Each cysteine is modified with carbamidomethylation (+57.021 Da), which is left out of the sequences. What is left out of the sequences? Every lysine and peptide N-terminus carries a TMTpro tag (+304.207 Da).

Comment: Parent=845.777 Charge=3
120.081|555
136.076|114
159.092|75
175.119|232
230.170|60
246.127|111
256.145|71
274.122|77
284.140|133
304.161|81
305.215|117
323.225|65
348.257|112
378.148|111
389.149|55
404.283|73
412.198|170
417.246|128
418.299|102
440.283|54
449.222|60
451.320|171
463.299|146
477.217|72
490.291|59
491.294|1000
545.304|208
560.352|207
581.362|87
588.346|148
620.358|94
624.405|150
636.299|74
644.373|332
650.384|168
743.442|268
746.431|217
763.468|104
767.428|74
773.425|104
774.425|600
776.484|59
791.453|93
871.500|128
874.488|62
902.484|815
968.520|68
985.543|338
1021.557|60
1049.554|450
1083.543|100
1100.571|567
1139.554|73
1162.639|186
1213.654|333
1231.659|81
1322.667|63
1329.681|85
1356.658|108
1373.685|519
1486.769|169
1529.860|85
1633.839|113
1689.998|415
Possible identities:
- WPWQFLCIDNQVVQLER	high, 99%
Elemental formula: C111[13C]7H176N28[15N]2O30S
Protein's organism: Rattus norvegicus
Ion assignments: 175.119 y1, 304.161 y2, 417.246 y3, 545.304 y4, 644.373 y5, 743.442 y6, 871.500 y7, 985.543 y8, 1100.571 y9, 1213.654 y10, 1373.685 y11, 1486.769 y12, 1633.839 y13, 491.294 b1, 588.346 b2, 774.425 b3, 902.484 b4, 1049.554 b5, 1162.639 b6, 1322.667 b7, 968.520 y8-NH3, 1083.543 y9-NH3, 1356.658 y11-NH3, 463.299 a1, 560.352 a2, 746.431 a3, 874.488 a4, 1021.557 a5, 246.127 internal-LC-CO, 256.145 internal-PW-CO, 274.122 internal-LC, 284.140 internal-PW, 389.149 internal-CID, 412.198 internal-PWQ, 120.081 imm F, 159.092 imm W, 305.215 intact tag

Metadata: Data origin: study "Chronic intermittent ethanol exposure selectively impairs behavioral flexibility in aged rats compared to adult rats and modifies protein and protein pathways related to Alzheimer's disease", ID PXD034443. The sample comes from Rattus norvegicus. The peptides result from digestion with trypsin. Mass spectrometer: Q Exactive HF.